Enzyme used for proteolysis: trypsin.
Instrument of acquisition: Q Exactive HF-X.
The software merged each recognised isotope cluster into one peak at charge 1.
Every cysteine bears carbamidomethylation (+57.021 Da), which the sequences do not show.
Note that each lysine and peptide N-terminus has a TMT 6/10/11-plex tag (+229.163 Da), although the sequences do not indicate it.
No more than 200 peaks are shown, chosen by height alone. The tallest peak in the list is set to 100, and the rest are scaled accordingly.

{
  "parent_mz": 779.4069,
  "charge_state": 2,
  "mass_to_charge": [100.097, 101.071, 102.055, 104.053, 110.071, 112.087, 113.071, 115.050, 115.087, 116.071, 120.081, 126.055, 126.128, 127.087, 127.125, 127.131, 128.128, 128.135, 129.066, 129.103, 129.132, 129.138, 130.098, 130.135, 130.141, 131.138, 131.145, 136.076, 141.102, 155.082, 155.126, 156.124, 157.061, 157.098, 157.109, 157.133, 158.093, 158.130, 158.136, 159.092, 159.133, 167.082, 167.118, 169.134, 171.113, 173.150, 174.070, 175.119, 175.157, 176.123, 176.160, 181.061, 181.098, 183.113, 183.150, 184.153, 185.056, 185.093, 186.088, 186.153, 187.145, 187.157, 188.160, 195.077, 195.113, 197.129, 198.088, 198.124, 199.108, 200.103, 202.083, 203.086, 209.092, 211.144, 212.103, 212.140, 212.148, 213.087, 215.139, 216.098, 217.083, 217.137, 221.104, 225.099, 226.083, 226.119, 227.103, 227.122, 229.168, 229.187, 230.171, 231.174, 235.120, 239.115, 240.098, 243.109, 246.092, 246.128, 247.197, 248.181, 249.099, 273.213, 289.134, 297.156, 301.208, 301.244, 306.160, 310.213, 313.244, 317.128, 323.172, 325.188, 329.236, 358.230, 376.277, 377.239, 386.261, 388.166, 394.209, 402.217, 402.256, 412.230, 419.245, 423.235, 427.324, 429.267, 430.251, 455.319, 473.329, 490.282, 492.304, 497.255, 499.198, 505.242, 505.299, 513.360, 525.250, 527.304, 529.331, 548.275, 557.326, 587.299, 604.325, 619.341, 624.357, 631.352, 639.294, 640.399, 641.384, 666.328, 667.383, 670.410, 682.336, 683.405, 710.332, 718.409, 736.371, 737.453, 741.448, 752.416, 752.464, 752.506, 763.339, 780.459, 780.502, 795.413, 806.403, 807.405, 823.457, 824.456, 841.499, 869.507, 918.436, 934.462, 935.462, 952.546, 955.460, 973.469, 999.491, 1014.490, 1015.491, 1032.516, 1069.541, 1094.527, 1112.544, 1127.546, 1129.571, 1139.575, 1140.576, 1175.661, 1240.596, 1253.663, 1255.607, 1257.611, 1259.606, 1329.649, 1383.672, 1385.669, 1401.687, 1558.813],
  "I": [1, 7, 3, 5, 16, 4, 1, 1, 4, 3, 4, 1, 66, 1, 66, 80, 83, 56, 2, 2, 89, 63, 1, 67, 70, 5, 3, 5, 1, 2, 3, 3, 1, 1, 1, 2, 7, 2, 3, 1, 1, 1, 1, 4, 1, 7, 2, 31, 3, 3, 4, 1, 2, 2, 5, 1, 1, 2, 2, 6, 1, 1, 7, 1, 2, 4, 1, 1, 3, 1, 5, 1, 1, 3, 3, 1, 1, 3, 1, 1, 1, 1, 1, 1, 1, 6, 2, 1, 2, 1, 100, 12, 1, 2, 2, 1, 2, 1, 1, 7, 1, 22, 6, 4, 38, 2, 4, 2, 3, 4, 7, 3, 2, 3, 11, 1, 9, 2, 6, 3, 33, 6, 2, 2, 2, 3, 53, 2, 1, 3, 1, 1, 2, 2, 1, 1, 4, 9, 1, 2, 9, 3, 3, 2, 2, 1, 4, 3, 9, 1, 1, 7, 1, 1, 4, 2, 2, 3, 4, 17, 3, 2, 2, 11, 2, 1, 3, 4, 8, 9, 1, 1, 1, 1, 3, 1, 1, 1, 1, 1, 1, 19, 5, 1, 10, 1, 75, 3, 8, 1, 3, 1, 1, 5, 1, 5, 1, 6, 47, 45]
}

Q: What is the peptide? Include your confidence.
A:
1. AEPPQAMNALMR: 0.99

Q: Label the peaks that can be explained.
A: 101.071 immonium Q, 102.055 immonium E, 104.053 immonium M, 112.087 immonium R-NH3, 126.128 tag reporter, 127.125 tag reporter, 127.131 tag reporter, 128.128 tag reporter, 128.135 tag reporter, 129.132 tag reporter, 129.138 tag reporter, 130.135 tag reporter, 130.141 tag reporter, 131.138 tag reporter, 131.145 tag reporter, 157.109 y1-H2O, 158.093 y1-NH3, 175.119 y1, 176.123 y1 iso1, 230.171 cleaved tag, 231.174 cleaved tag iso1, 273.213 a1, 289.134 y2-NH3, 297.156 PQA internal, 301.208 b1, 306.160 y2, 317.128 AMN internal, 323.172 PPQ internal, 388.166 AMNA internal, 394.209 PPQA internal, 402.217 y3-NH3, 402.256 a2, 419.245 y3, 430.251 b2, 490.282 y4, 525.250 PPQAM internal, 527.304 b3, 587.299 y5-NH3, 604.325 y5, 624.357 b4, 639.294 PPQAMN internal, 752.416 b5, 806.403 y7, 823.457 b6, 824.456 b6 iso1, 934.462 y8, 1014.490 y9-NH3, 1015.491 y9-NH3 iso1, 1139.575 b9, 1257.611 y11

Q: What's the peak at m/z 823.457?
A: Identity of m/z 823.457: b6 - the first 6 residues (AEPPQA), charge 1+.

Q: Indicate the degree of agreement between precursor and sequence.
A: Since the calculated m/z is 779.4076, the error works out to -0.9 ppm.

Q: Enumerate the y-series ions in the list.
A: y1, y2, y3, y4, y5, y7, y8 and y11.